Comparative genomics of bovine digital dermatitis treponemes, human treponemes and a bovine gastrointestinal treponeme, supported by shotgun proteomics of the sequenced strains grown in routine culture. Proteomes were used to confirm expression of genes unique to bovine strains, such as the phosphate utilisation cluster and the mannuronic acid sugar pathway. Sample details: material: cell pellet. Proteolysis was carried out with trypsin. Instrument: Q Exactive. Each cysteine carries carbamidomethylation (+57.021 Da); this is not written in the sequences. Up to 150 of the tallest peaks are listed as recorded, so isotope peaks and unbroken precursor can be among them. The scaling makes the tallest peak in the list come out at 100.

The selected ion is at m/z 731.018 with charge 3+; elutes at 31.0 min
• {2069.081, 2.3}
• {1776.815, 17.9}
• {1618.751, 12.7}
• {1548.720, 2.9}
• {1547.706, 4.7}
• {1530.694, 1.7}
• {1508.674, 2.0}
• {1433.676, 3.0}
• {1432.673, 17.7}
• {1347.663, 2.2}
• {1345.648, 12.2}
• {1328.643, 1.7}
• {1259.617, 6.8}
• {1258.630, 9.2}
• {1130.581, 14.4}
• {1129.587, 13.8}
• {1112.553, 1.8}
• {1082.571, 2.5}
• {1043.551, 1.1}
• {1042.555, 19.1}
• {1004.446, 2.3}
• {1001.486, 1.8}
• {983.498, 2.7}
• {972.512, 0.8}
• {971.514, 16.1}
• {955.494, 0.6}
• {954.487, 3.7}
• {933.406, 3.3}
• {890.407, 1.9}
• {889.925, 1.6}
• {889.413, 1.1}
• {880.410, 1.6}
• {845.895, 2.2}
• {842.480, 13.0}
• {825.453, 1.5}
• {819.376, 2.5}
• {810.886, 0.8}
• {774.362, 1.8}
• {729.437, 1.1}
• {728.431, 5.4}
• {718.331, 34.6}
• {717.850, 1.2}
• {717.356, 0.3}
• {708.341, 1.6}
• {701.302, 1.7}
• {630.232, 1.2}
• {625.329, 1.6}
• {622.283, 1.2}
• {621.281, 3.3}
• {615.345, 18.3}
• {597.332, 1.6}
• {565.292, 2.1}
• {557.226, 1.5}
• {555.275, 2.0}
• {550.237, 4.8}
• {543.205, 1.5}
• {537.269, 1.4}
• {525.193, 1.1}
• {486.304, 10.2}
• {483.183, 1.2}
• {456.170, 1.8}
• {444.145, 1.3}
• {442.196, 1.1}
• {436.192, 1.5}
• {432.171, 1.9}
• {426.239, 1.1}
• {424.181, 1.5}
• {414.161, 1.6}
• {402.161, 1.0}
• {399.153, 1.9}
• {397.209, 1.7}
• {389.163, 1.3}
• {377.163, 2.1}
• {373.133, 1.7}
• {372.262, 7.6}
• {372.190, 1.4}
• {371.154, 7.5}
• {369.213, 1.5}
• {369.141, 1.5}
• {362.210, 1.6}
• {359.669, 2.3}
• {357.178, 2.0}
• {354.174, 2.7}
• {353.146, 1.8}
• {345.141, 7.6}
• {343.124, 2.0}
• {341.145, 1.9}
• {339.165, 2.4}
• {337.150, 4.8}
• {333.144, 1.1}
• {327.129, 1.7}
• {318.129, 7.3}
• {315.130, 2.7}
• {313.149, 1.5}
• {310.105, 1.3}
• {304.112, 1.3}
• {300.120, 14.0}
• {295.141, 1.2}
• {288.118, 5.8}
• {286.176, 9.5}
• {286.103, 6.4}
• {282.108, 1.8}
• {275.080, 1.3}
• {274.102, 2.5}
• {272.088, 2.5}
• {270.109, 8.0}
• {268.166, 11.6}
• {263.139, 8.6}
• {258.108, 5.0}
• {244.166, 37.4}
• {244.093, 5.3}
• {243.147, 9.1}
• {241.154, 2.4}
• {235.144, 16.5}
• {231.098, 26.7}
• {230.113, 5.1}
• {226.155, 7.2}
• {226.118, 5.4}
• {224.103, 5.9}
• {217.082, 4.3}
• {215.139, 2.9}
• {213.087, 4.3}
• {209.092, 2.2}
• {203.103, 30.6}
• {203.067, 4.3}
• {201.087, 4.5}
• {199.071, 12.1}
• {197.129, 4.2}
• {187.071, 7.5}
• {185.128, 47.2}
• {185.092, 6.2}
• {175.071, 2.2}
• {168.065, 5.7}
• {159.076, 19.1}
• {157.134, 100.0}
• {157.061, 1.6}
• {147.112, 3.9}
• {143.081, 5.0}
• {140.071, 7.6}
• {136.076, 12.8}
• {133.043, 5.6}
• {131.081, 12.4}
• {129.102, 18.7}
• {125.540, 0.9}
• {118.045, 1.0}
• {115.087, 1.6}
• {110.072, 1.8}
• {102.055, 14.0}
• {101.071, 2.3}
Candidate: ALTESAADSSESAENIENKPK [99%]
Mods: none
Share of listed intensity explained: 77%
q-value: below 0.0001
Residues whose order the peaks leave open: A1-L2, S5-A6
Annotation: a2 = 157.134; b2 = 185.128; y2 = 244.166; TE-CO internal = 203.103; TE internal = 231.098; SA internal = 159.076; y9 = 1042.555; y1-H2O = 129.102; y5 = 615.345; y17 = 1776.815; y13 = 1432.673; y4-NH3²⁺ = 235.144; y8 = 971.514; y10 13C = 1130.581; imm(E) = 102.055; TES-H2O internal = 300.120; y10 = 1129.587; y7 = 842.480; y15 = 1618.751; SA-CO internal = 131.081; y12 = 1345.648; ES-H2O internal = 199.071; b3-H2O = 268.166; y4 = 486.304; b3 = 286.176; y11 = 1258.630; NK internal = 243.147; ESA-H2O internal = 270.109; SAAD internal = 345.141; y3 = 372.262; AD internal = 187.071; TES internal = 318.129; y2-H2O = 226.155; SSE-H2O internal = 286.103; ESA internal = 288.118; y6 = 728.431; EN internal = 244.093; SAA internal = 230.113; AA internal = 143.081; AAD internal = 258.108; y14 = 1547.706; AE internal = 201.087; TE-H2O internal = 213.087; DS internal = 203.067; ES internal = 217.082; LT-H2O internal = 197.129; y1 = 147.112; y8-NH3 = 954.487; b10 = 933.406; y13 13C = 1433.676; LT internal = 215.139; y14 13C = 1548.720; AEN internal = 315.130; ADS internal = 274.102; ENI-H2O internal = 339.165; SS internal = 175.071; y10²⁺ = 565.292; b6-H2O = 555.275; ENI internal = 357.178; y10-NH3 = 1112.553; y14²⁺ = 774.362; y14-NH3 = 1530.694; y12-NH3 = 1328.643; b4-H2O = 397.209; SS-H2O internal = 157.061; y5-H2O = 597.332; AA-CO internal = 115.087; y13-NH3²⁺ = 708.341; y17-NH3²⁺ = 880.410; y7-NH3 = 825.453; ENK internal = 372.190; SSE internal = 304.112; y9 13C = 1043.551; y6 13C = 729.437; SAEN internal = 402.161; y8 13C = 972.512; y8-NH3 13C = 955.494